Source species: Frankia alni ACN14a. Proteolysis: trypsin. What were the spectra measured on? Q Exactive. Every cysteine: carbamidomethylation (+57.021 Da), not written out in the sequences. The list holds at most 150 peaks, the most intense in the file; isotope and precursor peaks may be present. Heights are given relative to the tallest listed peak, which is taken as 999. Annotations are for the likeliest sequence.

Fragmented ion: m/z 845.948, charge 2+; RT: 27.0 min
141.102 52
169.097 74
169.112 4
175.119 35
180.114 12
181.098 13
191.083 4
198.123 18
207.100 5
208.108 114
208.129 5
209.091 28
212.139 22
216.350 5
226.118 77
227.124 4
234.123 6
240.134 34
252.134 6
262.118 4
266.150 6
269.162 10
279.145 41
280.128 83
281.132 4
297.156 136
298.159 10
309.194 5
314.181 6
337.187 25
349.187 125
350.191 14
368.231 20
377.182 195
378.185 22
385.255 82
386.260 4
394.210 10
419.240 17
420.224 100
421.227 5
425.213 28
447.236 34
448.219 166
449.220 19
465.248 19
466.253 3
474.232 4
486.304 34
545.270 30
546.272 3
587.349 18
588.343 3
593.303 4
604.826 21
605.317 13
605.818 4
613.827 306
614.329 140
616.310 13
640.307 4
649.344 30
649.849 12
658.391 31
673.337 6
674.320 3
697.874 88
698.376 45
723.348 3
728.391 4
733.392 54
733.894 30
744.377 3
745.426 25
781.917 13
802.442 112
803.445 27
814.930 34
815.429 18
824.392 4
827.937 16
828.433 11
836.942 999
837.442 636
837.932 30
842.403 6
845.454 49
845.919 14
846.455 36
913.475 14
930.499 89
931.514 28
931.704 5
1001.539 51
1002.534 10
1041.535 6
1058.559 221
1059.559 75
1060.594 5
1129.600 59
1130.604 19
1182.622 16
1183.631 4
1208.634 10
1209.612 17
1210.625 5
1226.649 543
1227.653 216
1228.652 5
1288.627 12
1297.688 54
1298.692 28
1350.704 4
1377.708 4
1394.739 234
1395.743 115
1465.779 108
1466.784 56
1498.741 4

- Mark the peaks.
  175.119 y(1) +R
385.255 y(3) +PL
486.304 y(4) +T
587.349 y(5) +T
658.391 y(6) +A
745.426 y(7) +S
802.442 y(8) +G
930.499 y(9) +Q
1001.539 y(10) +A
1058.559 y(11) +G
1129.600 y(12) +A
1226.649 y(13) +P
613.827 y(13)(2+)
1297.688 y(14) +A
649.344 y(14)(2+)
1394.739 y(15) +P
697.874 y(15)(2+)
1465.779 y(16) +A
733.392 y(16)(2+)
781.917 y(17)(2+) +P
226.118 b(2) +QP
297.156 b(3) +A
394.210 b(4) +P
465.248 b(5) +A
368.231 y(3)-NH3
728.391 y(7)-NH3
913.475 y(9)-NH3
1041.535 y(11)-NH3
1208.634 y(13)-H2O
1209.612 y(13)-NH3
604.826 y(13)-H2O(2+)
605.317 y(13)-NH3(2+)
1377.708 y(15)-NH3
208.108 b(2)-H2O
209.091 b(2)-NH3
279.145 b(3)-H2O
280.128 b(3)-NH3
377.182 b(4)-NH3
447.236 b(5)-H2O
448.219 b(5)-NH3
545.270 b(6)-NH3
616.310 b(7)-NH3
673.337 b(8)-NH3
1288.627 b(15)-H2O
198.123 a(2)
269.162 a(3)
836.942 precursor-H2O(2+)
141.102 int(PA-CO)
169.097 int(PA)
240.134 int(APA)
266.150 int(PAP)
337.187 int(PAPA)
425.213 int(PAGAQ)
227.124 b(2)+i
281.132 b(3)-NH3+i
298.159 b(3)+i
378.185 b(4)-NH3+i
386.260 y(3)+i
449.220 b(5)-NH3+i
466.253 b(5)+i
546.272 b(6)-NH3+i
605.818 y(13)-NH3(2+)+i
614.329 y(13)(2+)+i
649.849 y(14)(2+)+i
698.376 y(15)(2+)+i
733.894 y(16)(2+)+i
803.445 y(8)+i
837.442 precursor-H2O(2+)+i
1059.559 y(11)+i
1130.604 y(12)+i
1210.625 y(13)-NH3+i
1227.653 y(13)+i
1228.652 y(13)+2i
1298.692 y(14)+i
1395.743 y(15)+i
1466.784 y(16)+i

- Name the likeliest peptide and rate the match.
  - QPAPAPAGAQGSATTPLR: 0.99

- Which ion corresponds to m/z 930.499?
  The peak at m/z 930.499 is y(9): the last 9 residues (QGSATTPLR), charge 1+.

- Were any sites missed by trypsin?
  No.